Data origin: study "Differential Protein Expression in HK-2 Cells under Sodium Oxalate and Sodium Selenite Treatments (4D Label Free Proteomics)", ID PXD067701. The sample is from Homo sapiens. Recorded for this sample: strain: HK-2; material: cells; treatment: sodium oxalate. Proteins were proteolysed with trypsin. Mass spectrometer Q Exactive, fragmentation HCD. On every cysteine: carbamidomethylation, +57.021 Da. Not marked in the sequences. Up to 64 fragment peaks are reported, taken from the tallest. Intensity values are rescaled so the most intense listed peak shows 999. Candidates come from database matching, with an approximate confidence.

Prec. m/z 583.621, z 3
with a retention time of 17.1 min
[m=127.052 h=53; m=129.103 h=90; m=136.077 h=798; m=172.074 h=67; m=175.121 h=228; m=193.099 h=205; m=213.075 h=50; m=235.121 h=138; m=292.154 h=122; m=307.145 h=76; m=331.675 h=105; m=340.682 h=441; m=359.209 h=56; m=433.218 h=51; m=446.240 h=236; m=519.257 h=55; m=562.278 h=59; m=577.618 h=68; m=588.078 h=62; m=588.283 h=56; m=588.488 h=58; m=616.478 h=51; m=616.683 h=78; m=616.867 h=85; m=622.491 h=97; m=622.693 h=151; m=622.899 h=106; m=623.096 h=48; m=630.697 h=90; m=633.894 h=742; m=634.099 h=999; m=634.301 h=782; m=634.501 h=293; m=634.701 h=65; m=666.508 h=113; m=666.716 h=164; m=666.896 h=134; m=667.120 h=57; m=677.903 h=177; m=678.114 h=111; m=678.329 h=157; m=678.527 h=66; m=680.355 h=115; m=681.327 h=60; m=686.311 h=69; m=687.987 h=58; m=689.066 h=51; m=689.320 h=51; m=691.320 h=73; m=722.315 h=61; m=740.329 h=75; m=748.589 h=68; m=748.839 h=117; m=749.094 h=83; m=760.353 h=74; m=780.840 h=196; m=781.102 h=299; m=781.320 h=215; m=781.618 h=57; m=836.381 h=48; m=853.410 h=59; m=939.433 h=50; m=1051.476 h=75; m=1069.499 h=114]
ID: ESSHEGLITDPHSPSR
ID confidence: 0.90
Modified residues: none
Formula: C72H113N23O28
Bonds covered: 7 of 15
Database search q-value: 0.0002
Source protein: Endothelin-converting enzyme 1 (ECE1, P42892)
Fragment matches:
[m=127.052 h=53 (unknown); m=129.103 h=90 (unknown); m=136.077 h=798 (unknown); m=172.074 h=67 (unknown); m=175.121 h=228 (y1); m=193.099 h=205 (unknown); m=213.075 h=50 (unknown); m=235.121 h=138 (unknown); m=292.154 h=122 (y5++); m=307.145 h=76 (unknown); m=331.675 h=105 (y6-H2O++); m=340.682 h=441 (y6++); m=359.209 h=56 (y3); m=433.218 h=51 (unknown); m=446.240 h=236 (y4); m=519.257 h=55 (unknown); m=562.278 h=59 (unknown); m=577.618 h=68 (parent-H2O+++); m=588.078 h=62 (unknown); m=588.283 h=56 (unknown); m=588.488 h=58 (unknown); m=616.478 h=51 (unknown); m=616.683 h=78 (unknown); m=616.867 h=85 (unknown); m=622.491 h=97 (unknown); m=622.693 h=151 (unknown); m=622.899 h=106 (unknown); m=623.096 h=48 (unknown); m=630.697 h=90 (unknown); m=633.894 h=742 (unknown); m=634.099 h=999 (unknown); m=634.301 h=782 (unknown); m=634.501 h=293 (unknown); m=634.701 h=65 (unknown); m=666.508 h=113 (unknown); m=666.716 h=164 (unknown); m=666.896 h=134 (unknown); m=667.120 h=57 (unknown); m=677.903 h=177 (unknown); m=678.114 h=111 (unknown); m=678.329 h=157 (unknown); m=678.527 h=66 (unknown); m=680.355 h=115 (y6); m=681.327 h=60 (unknown); m=686.311 h=69 (unknown); m=687.987 h=58 (unknown); m=689.066 h=51 (unknown); m=689.320 h=51 (unknown); m=691.320 h=73 (unknown); m=722.315 h=61 (b7-H2O); m=740.329 h=75 (b7); m=748.589 h=68 (unknown); m=748.839 h=117 (unknown); m=749.094 h=83 (unknown); m=760.353 h=74 (unknown); m=780.840 h=196 (unknown); m=781.102 h=299 (unknown); m=781.320 h=215 (unknown); m=781.618 h=57 (unknown); m=836.381 h=48 (unknown); m=853.410 h=59 (b8); m=939.433 h=50 (unknown); m=1051.476 h=75 (b10-H2O); m=1069.499 h=114 (b10)]